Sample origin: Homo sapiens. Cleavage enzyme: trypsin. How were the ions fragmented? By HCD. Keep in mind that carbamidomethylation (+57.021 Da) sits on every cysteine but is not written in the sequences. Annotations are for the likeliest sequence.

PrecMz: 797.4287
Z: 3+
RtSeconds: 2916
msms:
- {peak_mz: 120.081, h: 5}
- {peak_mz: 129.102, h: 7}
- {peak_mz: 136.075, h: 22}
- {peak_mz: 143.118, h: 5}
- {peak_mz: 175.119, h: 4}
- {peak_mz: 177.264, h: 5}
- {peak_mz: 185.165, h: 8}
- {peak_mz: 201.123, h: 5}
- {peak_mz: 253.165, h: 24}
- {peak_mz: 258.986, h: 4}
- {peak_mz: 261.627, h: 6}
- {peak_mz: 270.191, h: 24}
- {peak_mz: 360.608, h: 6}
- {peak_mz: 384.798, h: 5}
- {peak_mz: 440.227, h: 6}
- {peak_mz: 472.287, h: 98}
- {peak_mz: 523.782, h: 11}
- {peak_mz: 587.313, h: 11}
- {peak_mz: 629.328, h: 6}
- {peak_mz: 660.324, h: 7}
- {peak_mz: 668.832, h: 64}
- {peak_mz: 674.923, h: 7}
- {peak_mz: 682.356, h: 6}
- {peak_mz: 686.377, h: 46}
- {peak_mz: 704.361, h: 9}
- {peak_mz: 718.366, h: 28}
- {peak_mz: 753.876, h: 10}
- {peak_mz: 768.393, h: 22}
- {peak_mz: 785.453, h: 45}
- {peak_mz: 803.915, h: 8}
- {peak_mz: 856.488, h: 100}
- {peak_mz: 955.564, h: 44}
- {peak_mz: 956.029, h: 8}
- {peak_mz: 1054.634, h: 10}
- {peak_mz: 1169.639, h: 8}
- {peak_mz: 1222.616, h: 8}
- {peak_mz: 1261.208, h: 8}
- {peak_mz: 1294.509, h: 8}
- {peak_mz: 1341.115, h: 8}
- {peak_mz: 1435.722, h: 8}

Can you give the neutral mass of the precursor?
2389.264 Da, where the mass equals 3 times (m/z − 1.00728).

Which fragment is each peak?
| m/z | ion |
|---|---|
| 120.081 | imm(F) |
| 136.075 | imm(Y) |
| 175.119 | y1 |
| 201.123 | VT internal |
| 253.165 | b2-NH3 |
| 270.191 | b2 |
| 472.287 | y4 |
| 587.313 | y5 |
| 660.324 | b11-NH3++ |
| 668.832 | b11++ |
| 686.377 | y6 |
| 718.366 | b12++ |
| 785.453 | y7 |
| 856.488 | y8 |
| 955.564 | y9 |
| 1054.634 | y10 |
| 1169.639 | y11 |
| 1435.722 | b12 |

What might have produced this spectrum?
LRPKEGETYFDVVAVVDPVTR, 99%

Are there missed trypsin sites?
1 missed: after K4.

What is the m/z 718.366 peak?
Peak m/z 718.366 -> b12++: the first 12 residues (LRPKEGETYFDV), charge 2+.

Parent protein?
UDP-glucose:glycoprotein glucosyltransferase 1 (UGGT1, Q9NYU2), residues 978 to 998.